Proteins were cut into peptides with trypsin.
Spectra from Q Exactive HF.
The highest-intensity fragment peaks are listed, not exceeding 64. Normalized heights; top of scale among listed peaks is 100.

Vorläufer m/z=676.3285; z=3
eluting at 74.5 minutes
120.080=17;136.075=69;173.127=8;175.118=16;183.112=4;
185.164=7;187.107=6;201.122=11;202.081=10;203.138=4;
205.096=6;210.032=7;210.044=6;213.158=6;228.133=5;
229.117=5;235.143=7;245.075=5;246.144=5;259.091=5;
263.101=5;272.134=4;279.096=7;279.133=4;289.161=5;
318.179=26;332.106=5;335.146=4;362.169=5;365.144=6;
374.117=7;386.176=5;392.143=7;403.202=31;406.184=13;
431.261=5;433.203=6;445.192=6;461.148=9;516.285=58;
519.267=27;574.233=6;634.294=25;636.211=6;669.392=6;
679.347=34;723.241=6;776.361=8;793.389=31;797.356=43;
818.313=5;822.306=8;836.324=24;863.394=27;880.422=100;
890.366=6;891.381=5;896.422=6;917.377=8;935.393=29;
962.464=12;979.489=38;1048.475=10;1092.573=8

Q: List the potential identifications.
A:
- LSDEEFDVLVSNYINNR	very high, 99%

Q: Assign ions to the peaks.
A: immonium F 120.080, immonium Y 136.075, a2 173.127, y1 175.118, b2-H2O 183.112, internal VL-CO 185.164, internal VS 187.107, b2 201.122, internal SN 202.081, internal VL 213.158, internal IN 228.133, internal DE 245.075, internal EE 259.091, internal FD 263.101, y2-NH3 272.134, y2 289.161, internal SDE 332.106, internal FDV 362.169, internal SNY 365.144, internal DEE 374.117, y3-NH3 386.176, internal EFD 392.143, y3 403.202, b4 445.192, internal SDEE 461.148, y4 516.285, b5 574.233, y5 679.347, y6-NH3 776.361, y6 793.389, b7-H2O 818.313, b7 836.324, y7-NH3 863.394, y7 880.422, b8-H2O 917.377, b8 935.393, y8-NH3 962.464, y8 979.489, b9 1048.475, y9 1092.573